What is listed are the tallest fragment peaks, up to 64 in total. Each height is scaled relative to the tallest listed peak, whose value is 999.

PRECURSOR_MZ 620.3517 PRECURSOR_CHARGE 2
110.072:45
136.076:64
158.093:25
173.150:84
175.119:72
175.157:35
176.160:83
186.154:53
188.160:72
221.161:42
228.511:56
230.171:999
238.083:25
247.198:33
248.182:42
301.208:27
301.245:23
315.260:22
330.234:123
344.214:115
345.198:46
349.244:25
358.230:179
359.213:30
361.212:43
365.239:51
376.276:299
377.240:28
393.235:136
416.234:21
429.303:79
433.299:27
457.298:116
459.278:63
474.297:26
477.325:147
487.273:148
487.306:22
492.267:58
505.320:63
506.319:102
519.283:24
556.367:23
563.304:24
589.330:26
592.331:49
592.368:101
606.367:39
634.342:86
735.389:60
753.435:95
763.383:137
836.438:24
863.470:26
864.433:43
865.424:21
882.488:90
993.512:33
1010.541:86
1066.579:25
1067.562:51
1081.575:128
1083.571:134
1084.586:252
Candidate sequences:
- (+229.16)-ADAFETK(+229.16) [very strong]
Calculated mass: 1238.6912 Da; Bond coverage: 6 of 6; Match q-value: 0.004; Peptide ends: one end was not made by the enzyme
Peak annotations:
y1 376.28
y2 477.33
y3 606.37
y4 753.44
b1 301.21
b2 416.23
b3 487.27
b4 634.34
b5 763.38
b6 864.43
a3 459.28
a5 735.39
a6 836.44
intact tag 230.17

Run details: Source species: Saccharomyces cerevisiae. Experimental condition: strain: BY4743 (diploid); material: isolated nuclei. The digesting enzyme was trypsin. The instrument used was Q Exactive.